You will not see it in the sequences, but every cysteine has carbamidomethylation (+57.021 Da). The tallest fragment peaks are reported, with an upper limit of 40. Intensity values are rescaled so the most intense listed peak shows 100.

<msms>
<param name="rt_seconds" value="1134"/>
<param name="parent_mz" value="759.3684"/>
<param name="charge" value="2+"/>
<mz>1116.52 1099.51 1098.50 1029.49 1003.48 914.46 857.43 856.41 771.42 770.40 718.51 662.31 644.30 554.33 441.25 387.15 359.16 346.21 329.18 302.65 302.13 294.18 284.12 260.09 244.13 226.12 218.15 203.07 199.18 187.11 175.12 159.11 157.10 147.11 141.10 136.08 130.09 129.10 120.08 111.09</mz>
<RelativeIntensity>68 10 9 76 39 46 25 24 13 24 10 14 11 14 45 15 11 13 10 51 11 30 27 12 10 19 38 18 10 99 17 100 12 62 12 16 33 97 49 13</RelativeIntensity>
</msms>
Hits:
1. VGDDKFAEYFQAK: 0.99
PTMs: none; Elemental formula: C70H100N16O22; Precursor error: +1.6 ppm; Backbone bonds with an ion: 7 of 12; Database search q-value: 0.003; Source protein: Fungal lipase-type domain-containing protein (LOC100843563, I1HLP5); Taxon: Brachypodium distachyon; Order not fixed by the main ion series: V1-G2, A7-F10
Assignments: 120.08 (imm. F), 129.10 (a(2)), 130.09 (y(1)-NH3), 136.08 (imm. Y), 147.11 (y(1)), 157.10 (b(2)), 218.15 (y(2)), 244.13 (a(3)), 329.18 (y(3)-NH3), 346.21 (y(3)), 359.16 (a(4)), 387.15 (b(4)), 644.30 (b(6)-H2O), 662.31 (b(6)), 856.41 (y(7)), 1003.48 (y(8))

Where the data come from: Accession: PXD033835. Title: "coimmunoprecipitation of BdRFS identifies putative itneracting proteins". In terms of species, the sample is from Brachypodium distachyon. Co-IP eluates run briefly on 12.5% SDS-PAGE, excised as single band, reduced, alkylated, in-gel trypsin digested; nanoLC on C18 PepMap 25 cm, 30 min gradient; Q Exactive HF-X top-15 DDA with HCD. Sample conditions: material: leaf; health: healthy; extract: co-immunoprecipitation eluate, in-gel trypsin digest. Proteolysis was carried out with trypsin. MS/MS fragmentation: HCD.